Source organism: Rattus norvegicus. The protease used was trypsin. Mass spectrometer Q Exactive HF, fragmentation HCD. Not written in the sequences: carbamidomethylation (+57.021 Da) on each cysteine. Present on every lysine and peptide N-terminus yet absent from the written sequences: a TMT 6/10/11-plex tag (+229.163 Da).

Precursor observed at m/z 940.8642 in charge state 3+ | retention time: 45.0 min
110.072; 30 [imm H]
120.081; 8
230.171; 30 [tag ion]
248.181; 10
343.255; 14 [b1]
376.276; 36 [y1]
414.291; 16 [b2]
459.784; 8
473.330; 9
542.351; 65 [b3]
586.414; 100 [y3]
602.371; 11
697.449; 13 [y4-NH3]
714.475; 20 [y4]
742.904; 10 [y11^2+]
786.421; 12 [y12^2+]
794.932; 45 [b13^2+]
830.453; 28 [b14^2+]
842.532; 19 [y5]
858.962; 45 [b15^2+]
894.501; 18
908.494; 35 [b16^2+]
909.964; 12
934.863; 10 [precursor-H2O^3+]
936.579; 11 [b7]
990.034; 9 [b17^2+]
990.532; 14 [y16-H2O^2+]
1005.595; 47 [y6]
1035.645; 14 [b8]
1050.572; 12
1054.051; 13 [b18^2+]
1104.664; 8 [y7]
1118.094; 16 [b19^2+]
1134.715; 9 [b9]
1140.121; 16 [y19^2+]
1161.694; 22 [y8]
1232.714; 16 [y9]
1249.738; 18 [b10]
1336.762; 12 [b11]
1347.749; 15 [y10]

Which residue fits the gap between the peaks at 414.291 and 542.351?
The gap amounts to 128.060; the matching residue is glutamine (Q) at residue mass 128.059.

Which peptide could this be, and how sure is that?
LAQPPSLVVDSHDAGVYQQPLK (prob. 99%)